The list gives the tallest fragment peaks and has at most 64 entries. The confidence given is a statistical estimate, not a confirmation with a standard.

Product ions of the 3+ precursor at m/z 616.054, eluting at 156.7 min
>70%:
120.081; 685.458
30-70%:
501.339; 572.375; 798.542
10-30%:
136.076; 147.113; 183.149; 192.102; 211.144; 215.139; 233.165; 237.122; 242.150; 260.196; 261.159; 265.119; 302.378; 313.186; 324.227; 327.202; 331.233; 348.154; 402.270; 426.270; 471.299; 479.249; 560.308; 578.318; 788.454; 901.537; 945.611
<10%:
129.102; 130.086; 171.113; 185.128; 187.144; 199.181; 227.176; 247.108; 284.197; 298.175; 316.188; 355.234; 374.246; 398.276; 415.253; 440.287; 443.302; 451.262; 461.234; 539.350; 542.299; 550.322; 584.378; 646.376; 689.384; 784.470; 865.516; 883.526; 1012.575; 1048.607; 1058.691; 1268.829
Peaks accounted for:
120.081  immonium F
685.458  y7
572.375  y6
798.542  y8
501.339  y5
945.611  y9
233.165  LF-CO internal
136.076  immonium Y
578.318  b5
402.270  y4
313.186  AVAA internal
237.122  a2
211.144  PL internal
324.227  PLL internal
260.196  y2
215.139  TL internal
788.454  b7
242.150  AVA internal
331.233  y3
348.154  b3-H2O
147.113  y1
261.159  LF internal
560.308  b5-H2O
183.149  PL-CO internal
901.537  b8
265.119  b2
471.299  PLLF internal
479.249  b4
129.102  y1-H2O
461.234  b4-H2O
187.144  TL-CO internal
199.181  LL-CO internal
355.234  LAVA internal
1058.691  y10
247.108  b2-H2O
227.176  LL internal
883.526  b8-H2O
584.378  PLLFI internal
1048.607  b9
550.322  a5
298.175  TTL-H2O internal
1268.829  y12
130.086  y1-NH3
374.246  LLF internal
185.128  LA internal
316.188  TTL internal
415.253  TTLV internal
171.113  AV internal
284.197  LAV internal
Proposed sequence: YTTLVPLLFILAVAAIK, almost certain, 99%
Modified residues: none
Matched intensity: 86%
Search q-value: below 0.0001
Measured neutral mass: 1845.140 Da
Order taken from the database: Y1-T2, T3-L4, P6-L7

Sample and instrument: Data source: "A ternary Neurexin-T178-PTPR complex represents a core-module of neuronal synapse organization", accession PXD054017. The study's record names Mus musculus and Rattus norvegicus. Conditions of this sample: material: brain membrane fraction; treatment: none (input membranes); method: Q Exactive HF-X, HCD top25. The protease here was trypsin. Peptides were fragmented with HCD.